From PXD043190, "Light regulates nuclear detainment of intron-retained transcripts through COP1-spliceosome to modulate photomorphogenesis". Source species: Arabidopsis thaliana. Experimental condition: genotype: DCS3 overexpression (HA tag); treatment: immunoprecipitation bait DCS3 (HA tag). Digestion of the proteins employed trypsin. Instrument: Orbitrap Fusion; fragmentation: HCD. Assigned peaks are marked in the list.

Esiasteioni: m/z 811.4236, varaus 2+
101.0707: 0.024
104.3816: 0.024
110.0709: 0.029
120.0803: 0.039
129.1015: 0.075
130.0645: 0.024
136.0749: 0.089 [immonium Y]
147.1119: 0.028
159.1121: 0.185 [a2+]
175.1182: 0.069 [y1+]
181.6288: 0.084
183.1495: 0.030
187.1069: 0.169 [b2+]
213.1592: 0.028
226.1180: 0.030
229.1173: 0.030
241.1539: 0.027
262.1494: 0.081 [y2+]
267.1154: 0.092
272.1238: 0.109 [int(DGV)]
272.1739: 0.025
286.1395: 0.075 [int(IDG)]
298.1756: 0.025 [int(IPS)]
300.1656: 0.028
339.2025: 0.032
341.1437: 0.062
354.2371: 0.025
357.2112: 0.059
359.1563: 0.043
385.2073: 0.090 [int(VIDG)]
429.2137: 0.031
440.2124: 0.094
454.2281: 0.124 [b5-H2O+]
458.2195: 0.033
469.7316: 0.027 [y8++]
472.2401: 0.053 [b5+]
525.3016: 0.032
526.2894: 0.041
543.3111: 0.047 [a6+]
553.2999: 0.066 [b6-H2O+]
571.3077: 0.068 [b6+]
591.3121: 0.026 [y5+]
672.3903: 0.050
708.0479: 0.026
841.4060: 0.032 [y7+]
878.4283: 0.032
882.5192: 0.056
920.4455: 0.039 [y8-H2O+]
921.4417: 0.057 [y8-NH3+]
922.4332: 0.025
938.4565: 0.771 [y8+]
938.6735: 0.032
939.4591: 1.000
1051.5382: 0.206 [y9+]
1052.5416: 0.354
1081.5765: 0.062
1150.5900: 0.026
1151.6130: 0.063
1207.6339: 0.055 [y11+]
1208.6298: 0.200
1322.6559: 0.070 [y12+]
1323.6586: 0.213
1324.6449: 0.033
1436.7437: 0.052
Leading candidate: SVIDGVIPSYSLESR
Reliability: 99%
Monoisotopic mass: 1620.8359 Da
Share of listed intensity explained: 43%
Cleavages seen: 10 of 14
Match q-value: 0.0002